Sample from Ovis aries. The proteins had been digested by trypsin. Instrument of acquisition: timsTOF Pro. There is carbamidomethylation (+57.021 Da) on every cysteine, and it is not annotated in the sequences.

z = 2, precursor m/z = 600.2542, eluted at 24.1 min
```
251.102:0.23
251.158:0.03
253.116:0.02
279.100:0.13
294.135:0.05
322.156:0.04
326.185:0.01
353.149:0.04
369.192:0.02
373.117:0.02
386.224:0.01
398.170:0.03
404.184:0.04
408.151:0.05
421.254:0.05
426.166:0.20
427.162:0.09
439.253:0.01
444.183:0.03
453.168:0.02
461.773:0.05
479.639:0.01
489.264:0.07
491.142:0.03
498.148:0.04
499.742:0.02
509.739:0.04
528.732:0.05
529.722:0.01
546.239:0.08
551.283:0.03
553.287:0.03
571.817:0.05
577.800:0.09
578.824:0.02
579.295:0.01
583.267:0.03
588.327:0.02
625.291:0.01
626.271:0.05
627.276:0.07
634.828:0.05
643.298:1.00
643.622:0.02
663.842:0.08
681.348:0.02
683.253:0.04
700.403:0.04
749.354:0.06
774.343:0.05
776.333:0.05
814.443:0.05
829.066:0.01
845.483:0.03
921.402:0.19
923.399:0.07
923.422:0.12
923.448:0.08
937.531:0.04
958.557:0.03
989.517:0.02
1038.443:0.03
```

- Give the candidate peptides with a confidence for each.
  DYFMPCPNR
ID confidence: 99%

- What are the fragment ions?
  546.239 [y4]; 643.298 [y5]; 322.156 [y5^2+]; 774.343 [y6]; 921.402 [y7]; 279.100 [b2]; 426.166 [b3]; 369.192 [y3-NH3]; 626.271 [y5-NH3]; 408.151 [b3-H2O]; 251.102 [a2]; 398.170 [a3]

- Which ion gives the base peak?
  m/z 643.298 is y5: the last 5 residues (PCPNR), charge 1+.

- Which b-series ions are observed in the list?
  b2 and b3.

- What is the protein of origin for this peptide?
  Hemopexin (HPX, A0AC11BH07), residues 227 to 235; number of other genes with the same peptide: 1.